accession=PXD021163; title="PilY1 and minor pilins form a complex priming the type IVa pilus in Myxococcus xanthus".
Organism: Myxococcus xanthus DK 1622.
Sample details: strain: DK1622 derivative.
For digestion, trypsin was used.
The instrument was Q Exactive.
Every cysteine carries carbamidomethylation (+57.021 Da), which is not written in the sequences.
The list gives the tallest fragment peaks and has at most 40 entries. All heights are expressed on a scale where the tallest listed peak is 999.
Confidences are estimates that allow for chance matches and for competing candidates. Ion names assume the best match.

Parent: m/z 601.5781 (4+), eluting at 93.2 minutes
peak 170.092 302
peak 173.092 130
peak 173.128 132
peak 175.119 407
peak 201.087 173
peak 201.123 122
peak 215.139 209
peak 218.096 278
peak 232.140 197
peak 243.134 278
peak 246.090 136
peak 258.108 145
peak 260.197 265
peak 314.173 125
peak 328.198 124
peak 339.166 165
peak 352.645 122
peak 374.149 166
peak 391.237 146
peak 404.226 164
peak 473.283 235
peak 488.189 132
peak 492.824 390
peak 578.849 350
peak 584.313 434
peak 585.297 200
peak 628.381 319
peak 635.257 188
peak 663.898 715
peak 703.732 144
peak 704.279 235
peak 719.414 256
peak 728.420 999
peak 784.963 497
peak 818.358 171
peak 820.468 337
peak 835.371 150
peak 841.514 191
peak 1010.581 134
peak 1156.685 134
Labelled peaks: y2 +LK at 260.197, y3 +M at 391.237, y8^2+ at 492.824, y10 +GD at 1156.685, y10^2+ at 578.849, y11^2+ +V at 628.381, y12^2+ +A at 663.898, y13^2+ +E at 728.420, y14^2+ +L at 784.963, b2 +NM at 246.090, b3 +Q at 374.149, b4 +N at 488.189, b5 +F at 635.257, b7 +SL at 835.371, y4-NH3 at 473.283, y13-H2O^2+ at 719.414, b6-H2O at 704.279, a2 at 218.096, internal-EA-CO at 173.092, internal-SL-CO at 173.128, internal-EA at 201.087, internal-SL at 201.123, internal-LE-CO at 215.139, internal-LE at 243.134, internal-LEA at 314.173
Proposed sequence: NMQNFSLLEAVGDLRKPVMLK (0.99)
Mods: none
Chemical formula: C106H179N29O30S2
Mass error: +0.8 ppm
Explained intensity: 68%
Bonds covered: 12 of 20
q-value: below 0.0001
Source protein: Phospho-2-dehydro-3-deoxyheptonate aldolase (aroF, Q1CZH7)
Residues: 187-207
Protein's organism: Myxococcus xanthus
Measured neutral mass: 2402.283 Da